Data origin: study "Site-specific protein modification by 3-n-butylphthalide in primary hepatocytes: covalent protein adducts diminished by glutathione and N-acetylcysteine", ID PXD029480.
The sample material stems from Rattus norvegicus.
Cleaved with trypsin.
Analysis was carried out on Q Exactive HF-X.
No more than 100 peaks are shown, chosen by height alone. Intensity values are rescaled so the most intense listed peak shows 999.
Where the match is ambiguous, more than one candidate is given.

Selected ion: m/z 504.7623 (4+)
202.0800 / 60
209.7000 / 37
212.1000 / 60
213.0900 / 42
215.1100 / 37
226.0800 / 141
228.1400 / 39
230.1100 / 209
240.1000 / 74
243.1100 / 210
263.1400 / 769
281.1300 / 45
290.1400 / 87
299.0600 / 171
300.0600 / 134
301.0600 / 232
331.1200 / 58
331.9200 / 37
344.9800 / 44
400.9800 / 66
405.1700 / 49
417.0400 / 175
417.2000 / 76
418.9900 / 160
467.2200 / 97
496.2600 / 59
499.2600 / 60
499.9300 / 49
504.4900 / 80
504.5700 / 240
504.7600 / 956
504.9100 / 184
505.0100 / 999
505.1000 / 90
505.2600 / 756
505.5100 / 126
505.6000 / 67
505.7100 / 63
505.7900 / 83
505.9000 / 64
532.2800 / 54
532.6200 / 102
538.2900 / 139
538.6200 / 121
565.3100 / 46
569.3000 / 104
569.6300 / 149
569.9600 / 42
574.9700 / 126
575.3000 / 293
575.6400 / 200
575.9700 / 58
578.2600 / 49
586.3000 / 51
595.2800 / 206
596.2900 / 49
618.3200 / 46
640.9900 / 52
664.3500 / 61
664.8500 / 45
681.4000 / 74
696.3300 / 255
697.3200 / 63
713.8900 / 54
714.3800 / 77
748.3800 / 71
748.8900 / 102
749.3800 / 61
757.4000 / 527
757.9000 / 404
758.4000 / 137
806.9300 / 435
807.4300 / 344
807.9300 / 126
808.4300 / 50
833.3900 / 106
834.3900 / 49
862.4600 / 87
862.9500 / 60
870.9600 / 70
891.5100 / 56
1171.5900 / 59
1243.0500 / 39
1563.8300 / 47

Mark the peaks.
467.2200 → y3+
595.2800 → y4+
696.3300 → y5+
833.3900 → y6+
417.2000 → y6++
1171.5900 → y9+
586.3000 → y9++
664.3500 → y10++
713.8900 → y11++
757.4000 → y12++
806.9300 → y13++
538.2900 → y13+++
870.9600 → y14++
578.2600 → y4-NH3+
748.3800 → y12-H2O++
748.8900 → y12-NH3++
862.4600 → y14-NH3++
504.7600 → p++++
505.0100 → p++++ isotope
505.2600 → p++++ 2nd isotope
505.5100 → p++++ 3rd isotope
538.6200 → y13+++ isotope
664.8500 → y10++ isotope
757.9000 → y12++ isotope
758.4000 → y12++ 2nd isotope
807.4300 → y13++ isotope
807.9300 → y13++ 2nd isotope
808.4300 → y13++ 3rd isotope
834.3900 → y6+ isotope

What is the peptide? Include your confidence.
1) SSTQVSVRPLQHTQYER | confident, 99%

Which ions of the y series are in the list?
y3, y4, y5, y6, y9, y10, y11, y12, y13 and y14.

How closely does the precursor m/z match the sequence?
The error is +0.8 ppm, given a calculated m/z of 504.7619.